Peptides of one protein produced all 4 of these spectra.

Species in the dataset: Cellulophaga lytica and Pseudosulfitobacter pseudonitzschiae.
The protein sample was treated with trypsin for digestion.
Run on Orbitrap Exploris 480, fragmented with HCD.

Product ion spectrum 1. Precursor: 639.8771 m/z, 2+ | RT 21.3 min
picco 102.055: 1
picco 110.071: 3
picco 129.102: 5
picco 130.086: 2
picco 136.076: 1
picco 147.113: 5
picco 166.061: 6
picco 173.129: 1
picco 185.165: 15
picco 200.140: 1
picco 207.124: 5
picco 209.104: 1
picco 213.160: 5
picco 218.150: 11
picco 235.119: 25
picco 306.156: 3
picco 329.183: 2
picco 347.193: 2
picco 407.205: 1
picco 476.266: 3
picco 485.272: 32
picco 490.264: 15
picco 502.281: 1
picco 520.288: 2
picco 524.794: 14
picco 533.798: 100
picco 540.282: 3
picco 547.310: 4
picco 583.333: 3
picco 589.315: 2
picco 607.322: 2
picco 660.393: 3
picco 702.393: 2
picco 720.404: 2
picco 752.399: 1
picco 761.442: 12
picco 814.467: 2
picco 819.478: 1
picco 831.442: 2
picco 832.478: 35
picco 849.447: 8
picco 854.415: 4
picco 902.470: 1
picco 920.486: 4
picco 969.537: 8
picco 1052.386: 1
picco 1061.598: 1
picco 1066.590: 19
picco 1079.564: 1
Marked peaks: 147.113 (y1 +K), 218.150 (y2 +A), 347.193 (y3 +E), 547.310 (y5 +SI), 660.393 (y6 +L), 761.442 (y7 +T), 832.478 (y8 +A), 969.537 (y9 +H), 485.272 (y9++), 1066.590 (y10 +P), 533.798 (y10++), 583.333 (y11++ +V), 213.160 (b2 +LV), 819.478 (b8), 1061.598 (b10 +IE), 129.102 (y1-H2O), 130.086 (y1-NH3), 200.140 (y2-H2O), 329.183 (y3-H2O), 814.467 (y8-H2O), 476.266 (y9-H2O++), 524.794 (y10-H2O++), 185.165 (a2), 207.124 (int(PH-CO)), 209.104 (int(HA)), 235.119 (int(PH)), 306.156 (int(PHA)), 407.205 (int(PHAT)), 520.288 (int(PHATL)), 607.322 (int(PHATLS)), 102.055 (imm(E)), 110.071 (imm(H))
Ranked matches:
  LVPHATLSIEAK (99%)

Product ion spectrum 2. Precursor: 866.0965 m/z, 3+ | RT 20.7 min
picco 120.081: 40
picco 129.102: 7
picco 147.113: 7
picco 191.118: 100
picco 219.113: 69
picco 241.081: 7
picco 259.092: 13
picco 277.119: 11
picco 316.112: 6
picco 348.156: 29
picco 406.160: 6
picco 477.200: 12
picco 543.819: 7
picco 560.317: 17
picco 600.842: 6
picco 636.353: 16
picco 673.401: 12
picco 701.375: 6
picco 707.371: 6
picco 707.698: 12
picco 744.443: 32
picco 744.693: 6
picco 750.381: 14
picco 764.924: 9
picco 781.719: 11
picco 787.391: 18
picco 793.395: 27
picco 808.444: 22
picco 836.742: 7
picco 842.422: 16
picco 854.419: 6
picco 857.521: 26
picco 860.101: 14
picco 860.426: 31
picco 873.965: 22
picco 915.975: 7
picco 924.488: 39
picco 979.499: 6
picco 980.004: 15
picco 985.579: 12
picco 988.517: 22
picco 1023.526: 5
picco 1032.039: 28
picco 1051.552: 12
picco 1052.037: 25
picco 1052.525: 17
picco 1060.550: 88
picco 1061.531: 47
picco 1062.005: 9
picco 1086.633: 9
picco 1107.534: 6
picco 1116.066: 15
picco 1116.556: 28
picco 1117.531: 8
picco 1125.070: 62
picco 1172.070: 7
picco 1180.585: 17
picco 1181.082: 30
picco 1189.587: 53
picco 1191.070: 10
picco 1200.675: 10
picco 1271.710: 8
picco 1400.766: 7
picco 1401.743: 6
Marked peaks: 147.113 (y1 +K), 560.317 (y4 +RQE), 673.401 (y5 +I), 744.443 (y6 +A), 857.521 (y7 +L), 985.579 (y8 +Q), 1086.633 (y9 +T), 543.819 (y9++), 1200.675 (y10 +N), 600.842 (y10++), 1271.710 (y11 +A), 636.353 (y11++), 1400.766 (y12 +E), 764.924 (y13++ +K), 808.444 (y14++ +S), 873.965 (y15++ +M), 924.488 (y16++ +T), 988.517 (y17++ +Q), 1032.039 (y18++ +S), 1060.550 (y19++ +G), 1125.070 (y20++ +E), 750.381 (y20+++), 1189.587 (y21++ +E), 793.395 (y21+++), 842.422 (y22+++ +F), 219.113 (b2 +AF), 348.156 (b3 +E), 477.200 (b4 +E), 129.102 (y1-H2O), 915.975 (y16-NH3++), 980.004 (y17-NH3++), 1023.526 (y18-NH3++), 1051.552 (y19-H2O++), 1052.037 (y19-NH3++), 1116.066 (y20-H2O++), 1116.556 (y20-NH3++), 1180.585 (y21-H2O++), 1181.082 (y21-NH3++), 191.118 (a2), 860.101 (prec-H2O+++), 860.426 (prec-NH3+++), 241.081 (int(EE-H2O)), 259.092 (int(EE)), 277.119 (int(FE)), 316.112 (int(EEG)), 406.160 (int(FEE)), 120.081 (imm(F))
Ranked matches:
  AFEEGSQTMSKEANTQLAIRQEK (99%)

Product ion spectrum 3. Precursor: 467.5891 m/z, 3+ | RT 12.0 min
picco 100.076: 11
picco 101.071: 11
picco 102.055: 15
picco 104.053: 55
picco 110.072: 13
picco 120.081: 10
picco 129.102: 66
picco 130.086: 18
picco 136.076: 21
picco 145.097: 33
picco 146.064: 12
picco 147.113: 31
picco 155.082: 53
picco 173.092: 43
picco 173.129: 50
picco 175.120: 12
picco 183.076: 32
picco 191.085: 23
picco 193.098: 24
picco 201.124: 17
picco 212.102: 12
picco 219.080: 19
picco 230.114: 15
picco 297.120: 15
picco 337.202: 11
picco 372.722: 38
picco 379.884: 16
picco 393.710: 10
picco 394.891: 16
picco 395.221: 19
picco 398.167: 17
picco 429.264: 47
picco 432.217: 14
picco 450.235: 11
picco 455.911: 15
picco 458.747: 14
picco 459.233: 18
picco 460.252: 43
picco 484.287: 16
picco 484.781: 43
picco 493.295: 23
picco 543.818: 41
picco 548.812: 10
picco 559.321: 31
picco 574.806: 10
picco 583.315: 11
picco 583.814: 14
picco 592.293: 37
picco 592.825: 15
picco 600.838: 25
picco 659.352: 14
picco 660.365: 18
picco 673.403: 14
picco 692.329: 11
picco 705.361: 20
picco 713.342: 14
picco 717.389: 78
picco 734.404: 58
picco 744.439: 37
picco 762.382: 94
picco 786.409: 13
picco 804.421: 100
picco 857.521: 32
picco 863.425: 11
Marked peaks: 147.113 (y1 +K), 673.403 (y5), 337.202 (y5++), 744.439 (y6 +A), 372.722 (y6++), 857.521 (y7 +L), 429.264 (y7++), 493.295 (y8++ +Q), 543.818 (y9++ +T), 600.838 (y10++ +N), 129.102 (y1-H2O), 130.086 (y1-NH3), 484.287 (y8-H2O++), 484.781 (y8-NH3++), 183.076 (b2-H2O), 297.120 (b3-H2O), 398.167 (b4-H2O), 102.055 (a1), 173.092 (a2), 101.071 (imm(Q))
Ranked matches:
  EANTQLAIRQEK (99%)
Probably mixed in: MSGTVGVER/2 at m/z 468.24, with 175.120 (y1), 219.080 (b2), 460.252 (y4), 559.321 (y5), 660.365 (y6), 717.389 (y7), 804.421 (y8)

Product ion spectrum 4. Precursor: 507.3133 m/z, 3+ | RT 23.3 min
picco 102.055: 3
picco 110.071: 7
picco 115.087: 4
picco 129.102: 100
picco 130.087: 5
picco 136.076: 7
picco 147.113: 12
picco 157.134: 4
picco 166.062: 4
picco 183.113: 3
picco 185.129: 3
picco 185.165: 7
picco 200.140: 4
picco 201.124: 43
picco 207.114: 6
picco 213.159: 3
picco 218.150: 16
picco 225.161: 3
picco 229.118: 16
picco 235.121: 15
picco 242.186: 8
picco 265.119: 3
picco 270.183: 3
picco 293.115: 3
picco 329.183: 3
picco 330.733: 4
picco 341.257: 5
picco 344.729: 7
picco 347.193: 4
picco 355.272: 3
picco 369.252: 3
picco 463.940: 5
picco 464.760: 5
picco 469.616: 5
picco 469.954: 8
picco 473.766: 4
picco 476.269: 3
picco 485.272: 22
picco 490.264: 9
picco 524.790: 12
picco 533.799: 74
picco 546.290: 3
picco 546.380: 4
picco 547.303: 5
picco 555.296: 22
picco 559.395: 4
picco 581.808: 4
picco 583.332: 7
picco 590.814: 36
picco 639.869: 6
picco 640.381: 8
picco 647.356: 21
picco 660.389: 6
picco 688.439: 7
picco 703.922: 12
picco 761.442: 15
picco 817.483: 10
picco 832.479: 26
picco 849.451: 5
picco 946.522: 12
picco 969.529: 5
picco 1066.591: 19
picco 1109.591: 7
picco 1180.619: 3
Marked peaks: 147.113 (y1 +K), 218.150 (y2 +A), 347.193 (y3 +E), 547.303 (y5 +SI), 660.389 (y6 +L), 761.442 (y7 +T), 832.479 (y8 +A), 969.529 (y9 +H), 485.272 (y9++), 1066.591 (y10 +P), 533.799 (y10++), 583.332 (y11++ +V), 639.869 (y12++ +L), 703.922 (y13++ +K), 469.616 (y13+++), 242.186 (b2 +LK), 355.272 (b3 +L), 344.729 (b6++ +VPH), 129.102 (y1-H2O), 130.087 (y1-NH3), 200.140 (y2-H2O), 201.124 (y2-NH3), 329.183 (y3-H2O), 476.269 (y9-H2O++), 524.790 (y10-H2O++), 225.161 (b2-NH3), 185.165 (int(LV-CO)), 213.159 (int(LV)), 235.121 (int(PH)), 341.257 (int(KLV)), 102.055 (imm(E)), 110.071 (imm(H)), 469.954 (y13+++ isotope)
Ranked matches:
  LKLVPHATLSIEAK (99%)
Probably mixed in: DLIAYEEEVGKKK/3 at m/z 507.94, with 229.118 (b2), 559.395 (y5), 688.439 (y6), 817.483 (y7), 946.522 (y8), 1109.591 (y9), 1180.619 (y10)

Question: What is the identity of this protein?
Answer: Putative regulatory protein (Celly_1071, F0REU5, Cellulophaga lytica).

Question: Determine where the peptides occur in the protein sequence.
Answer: AFEEGSQTMSKEANTQLAIRQEK (56-78), EANTQLAIRQEK (67-78), LKLVPHATLSIEAK (110-123), LVPHATLSIEAK (112-123).

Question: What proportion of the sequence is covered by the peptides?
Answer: The sequence coverage is 37 of 127 residues, equal to 29%.